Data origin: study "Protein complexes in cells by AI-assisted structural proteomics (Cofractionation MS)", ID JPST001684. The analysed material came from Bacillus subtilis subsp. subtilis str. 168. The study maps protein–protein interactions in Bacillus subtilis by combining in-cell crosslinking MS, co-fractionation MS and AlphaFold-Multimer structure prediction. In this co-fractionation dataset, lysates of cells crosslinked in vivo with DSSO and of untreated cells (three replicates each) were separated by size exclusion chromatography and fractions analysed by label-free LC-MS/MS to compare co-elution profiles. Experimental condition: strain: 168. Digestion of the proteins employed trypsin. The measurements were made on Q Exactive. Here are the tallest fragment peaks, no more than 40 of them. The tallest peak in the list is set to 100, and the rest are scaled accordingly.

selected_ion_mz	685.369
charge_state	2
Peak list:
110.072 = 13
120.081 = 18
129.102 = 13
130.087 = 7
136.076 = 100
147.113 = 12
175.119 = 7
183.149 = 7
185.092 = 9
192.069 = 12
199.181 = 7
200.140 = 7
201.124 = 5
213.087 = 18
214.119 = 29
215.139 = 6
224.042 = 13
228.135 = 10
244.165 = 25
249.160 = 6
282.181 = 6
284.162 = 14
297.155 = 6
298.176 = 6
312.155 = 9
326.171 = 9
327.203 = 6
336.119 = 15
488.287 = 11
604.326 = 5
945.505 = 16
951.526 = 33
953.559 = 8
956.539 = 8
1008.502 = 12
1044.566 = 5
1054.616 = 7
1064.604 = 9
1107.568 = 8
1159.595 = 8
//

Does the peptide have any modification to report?
No modification to report.

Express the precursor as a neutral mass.
Evaluating 2 × (m/z − 1.00728) gives 1368.723 Da.

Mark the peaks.
147.113 y1+; 244.165 y2+; 488.287 y4+; 945.505 y8+; 1044.566 y9+; 1159.595 y10+; 326.171 b3+; 129.102 y1-H2O+; 130.087 y1-NH3+; 183.149 a2+; 298.176 a3+; 312.155 internal PDV; 120.081 imm. F

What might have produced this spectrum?
LPDVSELQPFPK
Match probability: 99%

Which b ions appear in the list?
b3.